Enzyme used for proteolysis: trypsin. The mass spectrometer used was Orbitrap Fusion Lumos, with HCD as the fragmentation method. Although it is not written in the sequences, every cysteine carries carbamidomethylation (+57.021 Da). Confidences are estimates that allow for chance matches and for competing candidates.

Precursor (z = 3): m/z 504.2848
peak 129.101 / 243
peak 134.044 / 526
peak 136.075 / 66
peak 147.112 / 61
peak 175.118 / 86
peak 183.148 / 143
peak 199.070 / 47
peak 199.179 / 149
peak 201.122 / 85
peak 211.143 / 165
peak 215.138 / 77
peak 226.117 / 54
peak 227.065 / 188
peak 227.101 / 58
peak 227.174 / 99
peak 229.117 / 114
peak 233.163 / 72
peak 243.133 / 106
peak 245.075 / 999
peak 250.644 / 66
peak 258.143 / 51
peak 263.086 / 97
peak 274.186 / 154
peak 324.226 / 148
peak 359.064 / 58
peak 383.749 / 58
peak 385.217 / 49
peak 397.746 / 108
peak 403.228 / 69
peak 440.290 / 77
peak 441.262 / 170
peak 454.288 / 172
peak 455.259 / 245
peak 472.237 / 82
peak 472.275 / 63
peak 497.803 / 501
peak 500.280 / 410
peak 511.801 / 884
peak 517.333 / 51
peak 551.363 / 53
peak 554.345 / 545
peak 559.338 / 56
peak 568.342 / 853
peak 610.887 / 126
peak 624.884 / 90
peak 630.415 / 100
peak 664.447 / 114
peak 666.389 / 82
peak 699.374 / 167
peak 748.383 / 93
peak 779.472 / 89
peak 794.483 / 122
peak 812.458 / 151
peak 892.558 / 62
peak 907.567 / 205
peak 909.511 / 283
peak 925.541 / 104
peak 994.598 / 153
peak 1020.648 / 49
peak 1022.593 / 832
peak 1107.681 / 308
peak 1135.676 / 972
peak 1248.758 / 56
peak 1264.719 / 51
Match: LDKDARPLLLIED
Estimated probability: 0.99
PTMs: none
Elemental formula: C67H115N17O22
Calculated mass: 1509.8403 Da
Precursor error: -5.1 ppm
Explained intensity: 62%
Backbone bonds with an ion: 8 of 12
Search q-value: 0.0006
Cleavage: one end was not made by the enzyme
Order not shown by the fragments: L1-D2, K3-D4, A5-R6, P7-L8
Ions assigned:
134.044 y1
263.086 y2
229.117 b2
472.237 b4
699.374 b6
909.511 b8
455.259 b8²⁺
1022.593 b9
511.801 b9²⁺
1135.676 b10
568.342 b10²⁺
1248.758 b11
624.884 b11²⁺
245.075 y2-H2O
1264.719 y11-H2O
559.338 b10-H2O²⁺
201.122 a2
994.598 a9
1107.681 a10
183.148 PL-CO internal
199.179 LL-CO internal
211.143 PL internal
215.138 IE-CO internal
227.174 LL internal
243.133 IE internal
324.226 PLL internal